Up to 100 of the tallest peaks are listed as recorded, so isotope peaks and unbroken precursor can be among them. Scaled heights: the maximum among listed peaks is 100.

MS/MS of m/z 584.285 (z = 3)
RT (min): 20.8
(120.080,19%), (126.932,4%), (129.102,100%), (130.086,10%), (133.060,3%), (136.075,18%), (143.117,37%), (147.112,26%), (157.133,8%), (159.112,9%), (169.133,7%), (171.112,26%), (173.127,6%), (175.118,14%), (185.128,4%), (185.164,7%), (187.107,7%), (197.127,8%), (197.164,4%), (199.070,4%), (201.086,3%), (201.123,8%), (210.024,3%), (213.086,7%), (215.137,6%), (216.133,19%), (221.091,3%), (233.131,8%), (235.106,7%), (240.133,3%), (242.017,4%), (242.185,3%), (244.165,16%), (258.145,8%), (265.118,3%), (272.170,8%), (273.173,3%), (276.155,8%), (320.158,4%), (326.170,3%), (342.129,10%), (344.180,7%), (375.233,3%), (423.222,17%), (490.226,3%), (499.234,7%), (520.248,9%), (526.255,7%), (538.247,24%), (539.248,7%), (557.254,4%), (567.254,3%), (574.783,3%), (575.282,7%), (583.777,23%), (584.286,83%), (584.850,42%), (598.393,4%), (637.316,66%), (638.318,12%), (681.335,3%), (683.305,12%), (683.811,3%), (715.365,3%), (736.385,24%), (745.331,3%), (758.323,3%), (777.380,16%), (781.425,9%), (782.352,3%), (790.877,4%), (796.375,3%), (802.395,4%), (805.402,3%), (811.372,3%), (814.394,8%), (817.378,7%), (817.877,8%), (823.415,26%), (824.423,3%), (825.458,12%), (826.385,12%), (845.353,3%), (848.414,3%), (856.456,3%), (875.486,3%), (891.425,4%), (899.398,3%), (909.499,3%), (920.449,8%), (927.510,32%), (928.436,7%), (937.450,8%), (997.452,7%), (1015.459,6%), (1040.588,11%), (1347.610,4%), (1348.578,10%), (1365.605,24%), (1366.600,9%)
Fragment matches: 147.112 (y_1 +K); 276.155 (y_2 +E); 423.222 (y_3 +F); 538.247 (y_4 +D); 637.316 (y_5 +V); 736.385 (y_6 +V); 823.415 (y_7 +S); 937.450 (y_8 +N); 1365.605 (y_12); 683.305 (y_12²⁺); 790.877 (y_14²⁺ +SK); 826.385 (y_15²⁺ +A); 171.112 (b_2 +VA); 258.145 (b_3 +S); 814.394 (b_8); 928.436 (b_9 +N); 1015.459 (b_10 +S); 129.102 (y_1-H2O); 130.086 (y_1-NH3); 520.248 (y_4-H2O); 805.402 (y_7-H2O); 920.449 (y_8-NH3); 1347.610 (y_12-H2O); 1348.578 (y_12-NH3); 782.352 (y_14-NH3²⁺); 817.378 (y_15-H2O²⁺); 817.877 (y_15-NH3²⁺); 240.133 (b_3-H2O); 796.375 (b_8-H2O); 997.452 (b_10-H2O); 499.234 (b_10-H2O²⁺); 143.117 (a_2); 584.286 (p³⁺); 159.112 (int SV-CO); 187.107 (int SV); 213.086 (int PD); 216.133 (int SK); 342.129 (int PDE); 120.080 (imm. F); 539.248 (y_4+i); 638.318 (y_5+i); 683.811 (y_12²⁺+i); 824.423 (y_7+i); 1366.600 (y_12+i)
ID: VASKPDESNSVVDFEK
Estimated confidence: 90%
PTMs: none
Calculated monoisotopic mass: 1749.8421 Da
Share of listed intensity explained: 64%
Backbone bonds with an ion: 12 of 15
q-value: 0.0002
Precursor neutral mass: 1749.833 Da
Order not shown by the fragments: P5-S8

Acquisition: Cleavage enzyme: trypsin. Ions fragmented via HCD.